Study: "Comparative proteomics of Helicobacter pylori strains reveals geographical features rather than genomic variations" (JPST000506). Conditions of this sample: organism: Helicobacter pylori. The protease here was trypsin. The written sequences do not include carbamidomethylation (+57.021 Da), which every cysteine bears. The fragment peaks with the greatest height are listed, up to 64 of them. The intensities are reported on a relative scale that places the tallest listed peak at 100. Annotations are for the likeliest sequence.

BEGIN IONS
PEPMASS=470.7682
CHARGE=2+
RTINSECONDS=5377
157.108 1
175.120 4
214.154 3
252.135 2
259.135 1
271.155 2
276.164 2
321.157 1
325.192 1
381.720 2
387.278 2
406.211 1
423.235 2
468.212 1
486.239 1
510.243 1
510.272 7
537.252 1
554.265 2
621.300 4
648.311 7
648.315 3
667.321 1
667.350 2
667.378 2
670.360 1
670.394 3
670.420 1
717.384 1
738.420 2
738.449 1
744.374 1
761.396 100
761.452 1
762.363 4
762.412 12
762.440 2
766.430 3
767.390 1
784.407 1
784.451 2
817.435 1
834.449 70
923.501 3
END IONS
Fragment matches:
157.108,y(1)-H2O
175.120,y(1)
271.155,b(2)
387.278,y(3)
537.252,b(5)-NH3
554.265,b(5)
667.350,b(6)
670.394,y(6)
766.430,b(7)
767.390,y(7)-NH3
784.451,y(7)
Top candidate: RNPGELVR (prob. 0.90)
PTMs: none | Molecular formula: C39H69N15O12 | Precursor mass error: -3.4 ppm | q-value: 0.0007 | Precursor neutral mass: 939.522 Da | Order taken from the database: P3-E5